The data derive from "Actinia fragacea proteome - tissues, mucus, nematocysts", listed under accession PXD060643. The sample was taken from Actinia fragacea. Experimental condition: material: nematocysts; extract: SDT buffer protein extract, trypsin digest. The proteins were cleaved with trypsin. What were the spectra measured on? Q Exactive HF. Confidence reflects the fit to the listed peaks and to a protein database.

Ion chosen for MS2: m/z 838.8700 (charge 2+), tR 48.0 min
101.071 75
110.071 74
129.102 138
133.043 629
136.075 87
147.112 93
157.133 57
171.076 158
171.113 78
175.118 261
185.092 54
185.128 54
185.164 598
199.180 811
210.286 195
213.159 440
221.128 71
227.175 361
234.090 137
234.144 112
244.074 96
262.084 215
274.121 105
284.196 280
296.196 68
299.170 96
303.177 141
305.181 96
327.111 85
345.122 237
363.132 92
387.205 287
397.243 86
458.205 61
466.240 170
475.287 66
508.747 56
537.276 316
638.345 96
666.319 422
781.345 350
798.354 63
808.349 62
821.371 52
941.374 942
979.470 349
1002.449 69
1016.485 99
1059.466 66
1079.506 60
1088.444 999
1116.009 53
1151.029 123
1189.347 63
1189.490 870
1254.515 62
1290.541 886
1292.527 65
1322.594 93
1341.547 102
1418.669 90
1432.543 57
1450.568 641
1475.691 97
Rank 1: LLC[Carbamidomethyl]TTFC[Carbamidomethyl]DEAYQR
Certainty: 90%
Lower-ranked matches: nothing close
PTMs: carbamidomethylation on C3 and carbamidomethylation on C7
Formula: C71H109N19O24S2
Calculated mass: 1675.7334 Da
Precursor error: -4.8 ppm
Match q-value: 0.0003
Residues the ladder does not order: none
What each peak is:
101.071 75 immonium Q
110.071 74 none
129.102 138 none
133.043 629 immonium C(cam)
136.075 87 immonium Y
147.112 93 none
157.133 57 none
171.076 158 none
171.113 78 none
175.118 261 y1
185.092 54 none
185.128 54 none
185.164 598 none
199.180 811 a2
210.286 195 none
213.159 440 none
221.128 71 none
227.175 361 b2
234.090 137 internal C[Carbamidomethyl]T-CO
234.144 112 none
244.074 96 internal C[Carbamidomethyl]T-H2O
262.084 215 internal C[Carbamidomethyl]T
274.121 105 internal LC[Carbamidomethyl]
284.196 280 none
296.196 68 none
299.170 96 none
303.177 141 y2
305.181 96 none
327.111 85 none
345.122 237 internal C[Carbamidomethyl]TT-H2O
363.132 92 internal C[Carbamidomethyl]TT
387.205 287 b3
397.243 86 none
458.205 61 none
466.240 170 y3
475.287 66 none
508.747 56 none
537.276 316 y4
638.345 96 none
666.319 422 y5
781.345 350 y6
798.354 63 none
808.349 62 none
821.371 52 none
941.374 942 y7
979.470 349 none
1002.449 69 none
1016.485 99 none
1059.466 66 none
1079.506 60 none
1088.444 999 y8
1116.009 53 none
1151.029 123 none
1189.347 63 none
1189.490 870 y9
1254.515 62 none
1290.541 886 y10
1292.527 65 none
1322.594 93 none
1341.547 102 none
1418.669 90 none
1432.543 57 none
1450.568 641 y11
1475.691 97 none